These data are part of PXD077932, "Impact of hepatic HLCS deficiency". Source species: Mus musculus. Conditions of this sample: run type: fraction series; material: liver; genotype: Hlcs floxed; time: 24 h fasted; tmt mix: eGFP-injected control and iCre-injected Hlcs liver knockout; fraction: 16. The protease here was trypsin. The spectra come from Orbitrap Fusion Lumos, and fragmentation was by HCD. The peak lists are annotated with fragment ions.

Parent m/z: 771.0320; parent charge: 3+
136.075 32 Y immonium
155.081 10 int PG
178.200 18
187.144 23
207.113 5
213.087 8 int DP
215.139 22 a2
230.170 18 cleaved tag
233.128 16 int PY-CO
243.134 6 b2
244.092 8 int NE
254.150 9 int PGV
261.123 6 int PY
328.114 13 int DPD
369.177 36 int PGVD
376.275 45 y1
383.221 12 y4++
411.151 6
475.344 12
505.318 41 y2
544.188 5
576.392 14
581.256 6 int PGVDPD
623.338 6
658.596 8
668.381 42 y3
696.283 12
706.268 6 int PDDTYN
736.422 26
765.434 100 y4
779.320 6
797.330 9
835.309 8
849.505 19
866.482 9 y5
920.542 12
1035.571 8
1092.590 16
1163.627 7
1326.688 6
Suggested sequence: IEPGVDPDDTYNETPYEK[TMT6plex]
How sure: highly likely
Competing matches: none in contention
Elemental formula: C99[13C]4H152N21[15N]O38
Error: -0.0 ppm
Share of listed intensity explained: 66%
Backbone bonds with an ion: 6 of 17
Protein's organism: Mus musculus
Order not fixed by the main ion series: I1-E2, P3-E13